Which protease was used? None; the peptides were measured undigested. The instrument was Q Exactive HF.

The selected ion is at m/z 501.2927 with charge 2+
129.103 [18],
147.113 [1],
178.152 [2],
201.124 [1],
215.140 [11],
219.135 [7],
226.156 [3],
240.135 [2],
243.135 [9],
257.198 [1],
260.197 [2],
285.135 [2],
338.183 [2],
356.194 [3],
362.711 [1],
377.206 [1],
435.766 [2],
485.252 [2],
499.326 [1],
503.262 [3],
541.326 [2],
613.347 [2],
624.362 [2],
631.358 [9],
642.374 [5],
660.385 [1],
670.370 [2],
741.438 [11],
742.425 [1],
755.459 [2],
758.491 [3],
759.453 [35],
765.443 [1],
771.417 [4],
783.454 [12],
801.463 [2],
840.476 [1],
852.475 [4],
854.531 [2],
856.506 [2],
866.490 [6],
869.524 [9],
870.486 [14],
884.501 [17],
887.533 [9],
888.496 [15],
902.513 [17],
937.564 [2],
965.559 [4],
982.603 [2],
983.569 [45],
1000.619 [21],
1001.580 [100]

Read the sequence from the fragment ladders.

The precursor ion (m/z 501.2927, charge 2+) has a neutral mass of 1000.571 Da.

y series read C-terminus first; origin at water plus a proton (19.018):
y2 219.135: +200.117 = a gap, perhaps L/I + S, or T + V
y3 356.194: +137.059 = H
y4 503.262: +147.068 = F
y5 631.358: +128.096 = K
y6 759.453: +128.095 = K
y7 888.496: +129.043 = E
From the end of the y ladder to the whole peptide (MH+): 113.08 = L/I

b ions: N-terminus first, starting mass one proton (1.007):
b2 243.135: +242.128 = a gap, perhaps E + L/I, or K + N
b4 499.326: +256.191 = tentatively K + K
b6 783.454: +284.128 = a gap, perhaps F + H
b7 884.501: +101.047 = T
Remainder from the last b ion to MH+ minus water: 99.07 = V

The peptide comes out as LEKKFHTV, calculated mass 1000.571 Da. The mass differences alone cannot distinguish L from I.

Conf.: 0.99
Labelled peaks:
y2	219.135
y3	356.194
y4	503.262
y5	631.358
y6	759.453
y7	888.496
b2	243.135
b4	499.326
b6	783.454
b7	884.501
y2-H2O	201.124
y3-H2O	338.183
y4-H2O	485.252
y5-H2O	613.347
y6-H2O	741.438
y6-NH3	742.425
y7-H2O	870.486
b6-H2O	765.443
b7-H2O	866.490
a2	215.140
a6	755.459
a7	856.506
p	1001.580
internal-KKFH	541.326